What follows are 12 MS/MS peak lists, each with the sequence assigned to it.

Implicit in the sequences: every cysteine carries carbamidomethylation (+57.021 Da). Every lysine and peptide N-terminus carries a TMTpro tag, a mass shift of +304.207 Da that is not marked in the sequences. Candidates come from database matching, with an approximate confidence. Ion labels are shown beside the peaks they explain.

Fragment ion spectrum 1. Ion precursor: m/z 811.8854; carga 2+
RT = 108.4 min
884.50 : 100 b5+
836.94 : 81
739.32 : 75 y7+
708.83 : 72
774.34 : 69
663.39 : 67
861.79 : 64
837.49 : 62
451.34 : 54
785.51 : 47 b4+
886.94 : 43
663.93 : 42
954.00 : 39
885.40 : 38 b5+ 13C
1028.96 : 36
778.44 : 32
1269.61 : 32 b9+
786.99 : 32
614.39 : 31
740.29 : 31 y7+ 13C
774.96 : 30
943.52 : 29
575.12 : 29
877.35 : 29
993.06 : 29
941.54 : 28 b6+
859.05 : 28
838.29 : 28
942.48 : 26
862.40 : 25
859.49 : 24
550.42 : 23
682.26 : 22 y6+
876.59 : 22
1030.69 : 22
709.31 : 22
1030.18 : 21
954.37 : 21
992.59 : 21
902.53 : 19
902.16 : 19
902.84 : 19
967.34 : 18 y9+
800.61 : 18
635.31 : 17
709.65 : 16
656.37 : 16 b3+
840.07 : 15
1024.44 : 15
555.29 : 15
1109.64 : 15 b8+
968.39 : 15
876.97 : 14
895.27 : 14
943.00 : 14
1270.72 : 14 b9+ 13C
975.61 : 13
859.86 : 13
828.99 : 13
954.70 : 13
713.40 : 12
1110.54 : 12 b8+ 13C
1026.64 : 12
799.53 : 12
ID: FGFEVGPACFMG [high, 99%]
Elemental formula: C69[13C]7H108N14[15N]2O19S2 | Precursor error: -1.9 ppm | Species: Homo sapiens

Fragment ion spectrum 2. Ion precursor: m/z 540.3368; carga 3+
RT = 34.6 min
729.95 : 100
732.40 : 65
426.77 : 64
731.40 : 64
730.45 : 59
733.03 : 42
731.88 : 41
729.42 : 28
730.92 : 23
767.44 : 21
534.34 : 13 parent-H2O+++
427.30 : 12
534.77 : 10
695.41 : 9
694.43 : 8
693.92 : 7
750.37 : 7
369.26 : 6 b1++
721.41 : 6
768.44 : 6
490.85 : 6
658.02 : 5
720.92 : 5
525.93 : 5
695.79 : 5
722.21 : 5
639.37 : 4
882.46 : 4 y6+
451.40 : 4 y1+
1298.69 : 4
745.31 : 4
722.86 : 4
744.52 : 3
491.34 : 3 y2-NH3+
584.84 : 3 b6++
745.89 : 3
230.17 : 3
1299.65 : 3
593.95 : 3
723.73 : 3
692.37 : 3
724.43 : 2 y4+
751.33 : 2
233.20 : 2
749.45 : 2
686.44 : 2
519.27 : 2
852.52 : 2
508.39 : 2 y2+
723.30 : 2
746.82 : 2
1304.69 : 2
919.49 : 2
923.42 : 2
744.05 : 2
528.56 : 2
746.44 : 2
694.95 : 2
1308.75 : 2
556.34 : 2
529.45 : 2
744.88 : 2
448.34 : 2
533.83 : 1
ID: KASSEGK [fairly high, 90%]
Elemental formula: C52[13C]21H126N12[15N]6O21 | Precursor error: +0.9 ppm | Species: Homo sapiens

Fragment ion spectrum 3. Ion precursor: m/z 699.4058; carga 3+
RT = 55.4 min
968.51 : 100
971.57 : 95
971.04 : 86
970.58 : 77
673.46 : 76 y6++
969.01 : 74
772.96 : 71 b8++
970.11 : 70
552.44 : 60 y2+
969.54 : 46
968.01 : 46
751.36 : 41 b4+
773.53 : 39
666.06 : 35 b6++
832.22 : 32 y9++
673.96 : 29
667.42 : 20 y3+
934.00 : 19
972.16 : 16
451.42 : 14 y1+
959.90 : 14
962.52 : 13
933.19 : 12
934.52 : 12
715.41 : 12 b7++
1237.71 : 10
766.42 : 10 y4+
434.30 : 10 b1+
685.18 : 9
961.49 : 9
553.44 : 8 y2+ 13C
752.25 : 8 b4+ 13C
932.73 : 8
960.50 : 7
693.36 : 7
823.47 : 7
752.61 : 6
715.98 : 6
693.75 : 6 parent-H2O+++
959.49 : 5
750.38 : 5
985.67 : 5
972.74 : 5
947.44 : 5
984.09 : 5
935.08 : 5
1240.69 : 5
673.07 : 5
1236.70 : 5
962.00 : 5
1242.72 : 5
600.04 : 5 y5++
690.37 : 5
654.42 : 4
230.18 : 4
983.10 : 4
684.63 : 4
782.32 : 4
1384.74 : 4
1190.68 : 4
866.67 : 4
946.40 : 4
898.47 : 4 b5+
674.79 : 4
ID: ETTDFKVDTK [high, 99%]
Elemental formula: C75[13C]21H157N15[15N]6O29 | Precursor error: -1.3 ppm | Species: Homo sapiens

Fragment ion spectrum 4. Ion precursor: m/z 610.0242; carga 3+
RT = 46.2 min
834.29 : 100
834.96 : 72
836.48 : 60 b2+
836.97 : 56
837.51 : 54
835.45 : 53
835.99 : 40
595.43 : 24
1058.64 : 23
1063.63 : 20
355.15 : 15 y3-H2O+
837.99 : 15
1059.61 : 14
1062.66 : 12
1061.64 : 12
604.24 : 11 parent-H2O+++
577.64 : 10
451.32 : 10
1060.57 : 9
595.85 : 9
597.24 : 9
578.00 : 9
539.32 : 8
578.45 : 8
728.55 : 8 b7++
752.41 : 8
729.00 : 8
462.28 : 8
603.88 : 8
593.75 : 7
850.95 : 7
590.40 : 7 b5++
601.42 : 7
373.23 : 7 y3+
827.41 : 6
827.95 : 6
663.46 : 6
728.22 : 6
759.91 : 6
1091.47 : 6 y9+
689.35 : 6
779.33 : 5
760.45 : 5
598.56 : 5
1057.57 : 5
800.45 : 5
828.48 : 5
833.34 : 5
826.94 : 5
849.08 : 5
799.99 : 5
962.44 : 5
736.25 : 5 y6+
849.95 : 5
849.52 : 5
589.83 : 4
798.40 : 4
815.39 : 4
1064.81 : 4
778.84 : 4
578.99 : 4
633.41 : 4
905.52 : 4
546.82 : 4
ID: KVQQSFETPR [fairly high, 90%]
Elemental formula: C69[13C]14H136N18[15N]4O23 | Precursor error: +0.4 ppm | Species: Homo sapiens

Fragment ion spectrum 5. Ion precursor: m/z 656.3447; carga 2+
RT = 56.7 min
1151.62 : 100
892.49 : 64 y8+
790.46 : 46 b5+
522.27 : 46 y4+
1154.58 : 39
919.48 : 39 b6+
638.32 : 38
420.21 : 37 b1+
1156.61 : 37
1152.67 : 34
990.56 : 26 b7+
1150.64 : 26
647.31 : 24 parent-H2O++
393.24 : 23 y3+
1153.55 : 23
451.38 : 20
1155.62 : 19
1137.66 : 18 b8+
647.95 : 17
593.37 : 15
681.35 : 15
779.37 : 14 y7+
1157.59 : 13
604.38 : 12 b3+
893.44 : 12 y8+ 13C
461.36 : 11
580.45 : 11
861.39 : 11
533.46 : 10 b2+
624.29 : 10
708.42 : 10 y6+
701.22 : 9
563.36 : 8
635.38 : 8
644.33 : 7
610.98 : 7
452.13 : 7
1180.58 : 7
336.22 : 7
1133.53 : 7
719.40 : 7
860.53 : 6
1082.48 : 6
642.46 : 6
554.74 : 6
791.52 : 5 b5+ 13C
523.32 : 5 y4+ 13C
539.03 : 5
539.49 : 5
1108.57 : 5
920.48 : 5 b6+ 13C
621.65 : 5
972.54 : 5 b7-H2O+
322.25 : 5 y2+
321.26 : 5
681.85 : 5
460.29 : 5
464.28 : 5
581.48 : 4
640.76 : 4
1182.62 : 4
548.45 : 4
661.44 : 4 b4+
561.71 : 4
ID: DLAGEEAFR [high, 99%]
Elemental formula: C51[13C]7H91N13[15N]2O19 | Precursor error: -3.3 ppm | Species: Homo sapiens

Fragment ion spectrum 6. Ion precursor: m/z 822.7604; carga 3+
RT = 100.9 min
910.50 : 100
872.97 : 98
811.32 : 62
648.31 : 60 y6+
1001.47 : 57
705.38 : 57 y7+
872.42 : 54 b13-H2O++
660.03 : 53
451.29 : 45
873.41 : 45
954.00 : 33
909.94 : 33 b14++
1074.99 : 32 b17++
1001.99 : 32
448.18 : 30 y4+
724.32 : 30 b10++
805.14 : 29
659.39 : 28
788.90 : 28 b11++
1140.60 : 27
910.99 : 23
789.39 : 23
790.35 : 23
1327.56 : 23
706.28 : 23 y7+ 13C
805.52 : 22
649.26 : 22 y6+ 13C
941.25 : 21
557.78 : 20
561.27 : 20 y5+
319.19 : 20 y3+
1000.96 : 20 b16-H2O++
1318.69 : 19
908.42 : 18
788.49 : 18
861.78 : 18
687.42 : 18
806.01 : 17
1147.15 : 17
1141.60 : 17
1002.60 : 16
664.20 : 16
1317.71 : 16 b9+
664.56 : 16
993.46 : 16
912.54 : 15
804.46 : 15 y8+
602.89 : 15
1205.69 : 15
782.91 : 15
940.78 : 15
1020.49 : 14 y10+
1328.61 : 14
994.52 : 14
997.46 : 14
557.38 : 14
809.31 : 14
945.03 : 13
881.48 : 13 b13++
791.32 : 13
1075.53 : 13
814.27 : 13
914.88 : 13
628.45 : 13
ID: TTPVDLCLLEESVGSLEGSR [fairly high, 90%]
Elemental formula: C98[13C]7H177N25[15N]2O38S | Precursor error: -2.0 ppm | Species: Homo sapiens

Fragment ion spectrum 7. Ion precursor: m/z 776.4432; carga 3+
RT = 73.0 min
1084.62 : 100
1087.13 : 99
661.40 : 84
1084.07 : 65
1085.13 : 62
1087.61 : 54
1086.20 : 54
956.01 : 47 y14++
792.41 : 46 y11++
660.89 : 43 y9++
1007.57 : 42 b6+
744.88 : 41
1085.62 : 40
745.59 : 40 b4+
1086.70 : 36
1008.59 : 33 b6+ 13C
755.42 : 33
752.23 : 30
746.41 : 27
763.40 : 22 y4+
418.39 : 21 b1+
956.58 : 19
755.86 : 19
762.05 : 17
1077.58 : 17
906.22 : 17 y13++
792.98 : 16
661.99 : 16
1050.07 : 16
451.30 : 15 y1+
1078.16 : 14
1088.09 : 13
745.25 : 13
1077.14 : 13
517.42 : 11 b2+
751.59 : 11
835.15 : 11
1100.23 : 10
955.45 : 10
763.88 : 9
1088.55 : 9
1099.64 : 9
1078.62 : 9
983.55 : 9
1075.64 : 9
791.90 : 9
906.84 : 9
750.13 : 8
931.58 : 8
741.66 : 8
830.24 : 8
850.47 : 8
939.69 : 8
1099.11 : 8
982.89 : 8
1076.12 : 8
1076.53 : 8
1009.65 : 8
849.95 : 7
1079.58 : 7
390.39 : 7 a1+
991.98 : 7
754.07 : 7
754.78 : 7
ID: IVIDFDSINSRPSQK [fairly high, 90%]
Elemental formula: C91[13C]14H173N23[15N]4O31 | Precursor error: -2.8 ppm | Species: Homo sapiens

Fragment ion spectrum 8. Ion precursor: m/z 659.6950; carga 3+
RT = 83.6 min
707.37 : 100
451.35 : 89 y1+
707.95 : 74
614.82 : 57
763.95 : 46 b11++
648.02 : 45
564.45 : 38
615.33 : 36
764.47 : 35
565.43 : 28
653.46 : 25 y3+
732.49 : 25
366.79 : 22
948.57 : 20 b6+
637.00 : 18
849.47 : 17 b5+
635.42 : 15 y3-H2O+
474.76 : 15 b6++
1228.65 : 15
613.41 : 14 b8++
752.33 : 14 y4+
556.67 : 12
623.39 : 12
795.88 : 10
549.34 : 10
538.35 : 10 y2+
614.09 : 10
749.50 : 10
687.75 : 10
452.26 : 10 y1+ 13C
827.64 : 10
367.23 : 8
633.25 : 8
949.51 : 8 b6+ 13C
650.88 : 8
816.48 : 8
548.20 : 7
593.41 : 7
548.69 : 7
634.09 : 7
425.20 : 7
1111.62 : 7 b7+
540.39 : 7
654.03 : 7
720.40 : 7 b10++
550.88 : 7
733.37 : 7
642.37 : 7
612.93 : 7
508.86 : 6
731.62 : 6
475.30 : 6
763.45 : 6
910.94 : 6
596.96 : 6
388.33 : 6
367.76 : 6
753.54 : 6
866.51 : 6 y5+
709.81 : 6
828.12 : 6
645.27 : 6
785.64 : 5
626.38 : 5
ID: WGGIMVYNVDSK [high, 99%]
Elemental formula: C78[13C]14H143N17[15N]4O24S | Precursor error: -2.8 ppm | Species: Homo sapiens

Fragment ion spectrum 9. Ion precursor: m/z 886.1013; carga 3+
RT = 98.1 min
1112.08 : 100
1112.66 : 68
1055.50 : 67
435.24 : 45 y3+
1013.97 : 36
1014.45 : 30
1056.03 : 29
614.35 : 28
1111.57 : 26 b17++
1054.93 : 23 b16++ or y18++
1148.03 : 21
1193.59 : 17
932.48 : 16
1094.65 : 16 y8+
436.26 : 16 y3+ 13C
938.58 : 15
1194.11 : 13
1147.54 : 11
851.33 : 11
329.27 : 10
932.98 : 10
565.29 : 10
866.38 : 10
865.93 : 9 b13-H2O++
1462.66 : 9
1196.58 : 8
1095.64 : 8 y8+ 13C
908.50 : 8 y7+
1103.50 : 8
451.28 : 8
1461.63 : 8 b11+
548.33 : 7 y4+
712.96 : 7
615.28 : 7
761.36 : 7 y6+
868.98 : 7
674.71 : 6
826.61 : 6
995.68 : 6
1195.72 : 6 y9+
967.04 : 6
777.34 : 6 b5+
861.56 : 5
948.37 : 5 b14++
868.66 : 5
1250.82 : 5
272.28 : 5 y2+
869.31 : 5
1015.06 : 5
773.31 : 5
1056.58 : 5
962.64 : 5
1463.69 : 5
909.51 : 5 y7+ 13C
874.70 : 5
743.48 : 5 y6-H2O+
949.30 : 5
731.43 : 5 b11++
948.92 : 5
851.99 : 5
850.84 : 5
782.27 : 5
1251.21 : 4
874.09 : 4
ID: DEGGNQQDEAITWFNVIYPR [fairly high, 90%]
Elemental formula: C112[13C]7H175N29[15N]2O38 | Precursor error: -2.6 ppm | Species: Homo sapiens

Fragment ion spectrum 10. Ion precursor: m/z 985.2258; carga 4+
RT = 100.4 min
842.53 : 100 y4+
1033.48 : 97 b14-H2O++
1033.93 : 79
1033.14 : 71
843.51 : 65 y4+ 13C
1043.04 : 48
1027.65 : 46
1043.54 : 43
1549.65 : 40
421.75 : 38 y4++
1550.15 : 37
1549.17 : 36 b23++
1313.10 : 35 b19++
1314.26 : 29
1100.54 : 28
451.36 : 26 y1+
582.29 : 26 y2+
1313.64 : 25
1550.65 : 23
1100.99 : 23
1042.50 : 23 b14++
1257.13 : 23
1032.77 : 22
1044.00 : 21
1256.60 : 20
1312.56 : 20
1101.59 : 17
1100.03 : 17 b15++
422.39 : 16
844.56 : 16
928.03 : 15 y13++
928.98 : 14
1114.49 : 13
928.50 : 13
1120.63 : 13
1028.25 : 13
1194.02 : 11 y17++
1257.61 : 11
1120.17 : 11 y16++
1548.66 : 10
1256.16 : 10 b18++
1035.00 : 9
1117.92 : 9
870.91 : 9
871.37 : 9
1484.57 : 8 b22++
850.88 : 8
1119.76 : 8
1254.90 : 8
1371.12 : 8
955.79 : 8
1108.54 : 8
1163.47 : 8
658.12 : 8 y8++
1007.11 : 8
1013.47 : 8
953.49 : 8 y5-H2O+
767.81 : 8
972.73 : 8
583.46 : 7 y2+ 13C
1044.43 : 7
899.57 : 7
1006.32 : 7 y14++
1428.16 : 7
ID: QMGYQCFVSFFDLRDPSQIDNNEPYMK [fairly high, 90%]
Elemental formula: C163[13C]14H263N39[15N]4O52S3 | Precursor error: -0.7 ppm | Species: Homo sapiens

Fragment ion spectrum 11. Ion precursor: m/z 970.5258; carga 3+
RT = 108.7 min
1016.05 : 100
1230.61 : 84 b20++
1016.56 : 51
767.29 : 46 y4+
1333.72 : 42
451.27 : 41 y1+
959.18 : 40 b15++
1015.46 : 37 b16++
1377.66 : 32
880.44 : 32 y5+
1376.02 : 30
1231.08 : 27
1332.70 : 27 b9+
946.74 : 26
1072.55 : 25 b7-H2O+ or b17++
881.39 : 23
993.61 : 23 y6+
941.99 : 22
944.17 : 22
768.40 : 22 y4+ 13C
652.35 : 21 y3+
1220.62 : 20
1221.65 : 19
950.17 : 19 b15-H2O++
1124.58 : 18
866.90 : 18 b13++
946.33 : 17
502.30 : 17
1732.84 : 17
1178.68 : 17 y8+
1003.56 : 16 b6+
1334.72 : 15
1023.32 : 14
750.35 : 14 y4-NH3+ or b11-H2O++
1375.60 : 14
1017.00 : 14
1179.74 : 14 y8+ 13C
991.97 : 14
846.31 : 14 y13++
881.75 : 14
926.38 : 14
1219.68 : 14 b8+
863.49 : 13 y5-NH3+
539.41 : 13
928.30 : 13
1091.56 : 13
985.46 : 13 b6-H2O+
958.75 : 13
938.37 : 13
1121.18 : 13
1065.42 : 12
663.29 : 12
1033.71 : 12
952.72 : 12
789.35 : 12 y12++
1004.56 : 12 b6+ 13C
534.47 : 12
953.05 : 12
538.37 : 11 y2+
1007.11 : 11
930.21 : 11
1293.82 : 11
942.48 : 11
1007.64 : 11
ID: QTLDQLSEIGQDVGQLLDNSK [high, 99%]
Elemental formula: C112[13C]14H211N29[15N]4O44 | Precursor error: -2.9 ppm | Species: Homo sapiens

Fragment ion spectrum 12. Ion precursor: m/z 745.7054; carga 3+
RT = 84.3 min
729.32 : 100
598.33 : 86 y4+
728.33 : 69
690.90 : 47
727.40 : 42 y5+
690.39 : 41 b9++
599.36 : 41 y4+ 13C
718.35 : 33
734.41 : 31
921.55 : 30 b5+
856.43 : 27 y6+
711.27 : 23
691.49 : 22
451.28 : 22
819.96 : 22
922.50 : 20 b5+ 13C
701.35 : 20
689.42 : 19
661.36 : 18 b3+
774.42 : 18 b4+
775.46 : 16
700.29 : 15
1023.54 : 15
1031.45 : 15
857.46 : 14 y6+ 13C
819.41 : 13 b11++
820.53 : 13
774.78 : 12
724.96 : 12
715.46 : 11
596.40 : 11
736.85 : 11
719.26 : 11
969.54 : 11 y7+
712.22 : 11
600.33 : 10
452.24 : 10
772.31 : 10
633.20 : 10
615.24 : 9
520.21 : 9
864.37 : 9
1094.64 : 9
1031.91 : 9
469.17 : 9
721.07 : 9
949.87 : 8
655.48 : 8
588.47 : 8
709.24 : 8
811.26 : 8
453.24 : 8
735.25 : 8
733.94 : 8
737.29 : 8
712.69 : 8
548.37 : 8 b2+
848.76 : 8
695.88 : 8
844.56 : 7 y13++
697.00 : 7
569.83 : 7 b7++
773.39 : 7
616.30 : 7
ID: ENILFGCQLEEPYYR [high, 99%]
Elemental formula: C95[13C]7H152N22[15N]2O30S | Precursor error: -2.6 ppm | Species: Homo sapiens

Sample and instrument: Species sampled: Homo sapiens. The study examines changes in RNA-binding proteins in malignant pleural mesothelioma using orthogonal organic phase separation (OOPS). Interfaces (RNA-bound proteins) and inputs (total proteome) of three patient-derived mesothelioma cell lines and healthy primary control cells grown under standard conditions were TMT-multiplexed and analysed, with each deposited result covering all cell lines. Recorded for this sample: material: cultured cells; mixed conditions: mesothelioma patient-derived cell lines 7T, 8T, 13T and healthy primary control cells. The digestion used trypsin. Instrument: Orbitrap Fusion Lumos (fragmentation by CID). MS2 resolution: low (0.5 m/z tolerance).